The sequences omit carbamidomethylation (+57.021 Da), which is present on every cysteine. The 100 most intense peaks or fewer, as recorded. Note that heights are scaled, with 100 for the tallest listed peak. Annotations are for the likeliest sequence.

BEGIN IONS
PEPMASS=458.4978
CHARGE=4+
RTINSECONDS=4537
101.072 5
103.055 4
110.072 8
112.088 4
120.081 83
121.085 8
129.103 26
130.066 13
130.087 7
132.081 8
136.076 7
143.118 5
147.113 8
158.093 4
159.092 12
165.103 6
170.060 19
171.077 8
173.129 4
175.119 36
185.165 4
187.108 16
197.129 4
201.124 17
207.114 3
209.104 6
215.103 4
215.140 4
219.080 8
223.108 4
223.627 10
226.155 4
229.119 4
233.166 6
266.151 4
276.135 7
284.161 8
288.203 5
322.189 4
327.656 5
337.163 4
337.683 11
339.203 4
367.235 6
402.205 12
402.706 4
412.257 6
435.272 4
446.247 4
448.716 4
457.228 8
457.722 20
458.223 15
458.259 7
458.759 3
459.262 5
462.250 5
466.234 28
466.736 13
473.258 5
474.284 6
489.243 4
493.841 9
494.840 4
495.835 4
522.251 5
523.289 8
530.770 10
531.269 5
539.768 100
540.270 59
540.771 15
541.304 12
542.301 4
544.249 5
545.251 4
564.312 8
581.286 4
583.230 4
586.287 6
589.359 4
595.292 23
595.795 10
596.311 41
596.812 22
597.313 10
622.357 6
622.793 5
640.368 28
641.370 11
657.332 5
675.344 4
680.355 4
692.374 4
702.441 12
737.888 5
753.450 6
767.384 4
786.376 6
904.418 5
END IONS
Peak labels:
y1 +R: 175.119
y3 +RD: 446.247
y3++: 223.627
y5++ +LD: 337.683
y6++ +E: 402.205
y7++ +Q: 466.234
y8++ +F: 539.768
y9++ +L: 596.311
y12++ +PSV: 737.888
b2 +DL: 229.119
b5 +KPS: 541.304
b6 +V: 640.368
b7 +L: 753.450
y1-NH3: 158.093
y4-NH3: 544.249
y5-NH3: 657.332
y6-NH3: 786.376
y11-H2O++: 680.355
b3-H2O: 339.203
b5-H2O: 523.289
b6-H2O: 622.357
a2: 201.124
internal SV: 187.108
internal KP: 226.155
internal PSV-H2O: 266.151
internal FQ: 276.135
internal PSV: 284.161
internal KPSV: 412.257
Imm-Q: 101.072
Imm-R-NH3: 112.088
Imm-F: 120.081
Imm-F isotope: 121.085
y6++ isotope: 402.706
y7++ isotope: 466.736
y8++ isotope: 540.270
y8++ 2nd isotope: 540.771
y9++ isotope: 596.812
y9++ 2nd isotope: 597.313
b6 isotope: 641.370
Candidates, best first:
1) DLKPSVLFQELDRDR (firm, 99%)
Calculated monoisotopic mass: 1829.9636 Da
Cleavages seen: 10 of 14
Protein match: Ubiquitin-protein ligase E3B (UBE3B, Q7Z3V4)
Taxon: Homo sapiens
Neutral mass: 1829.962 Da

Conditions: Sample from Homo sapiens. Recorded for this sample: material: kidney tissue; method: LC-MS/MS, Q Exactive HF. For digestion, trypsin was used. For these spectra the fragmentation method was HCD.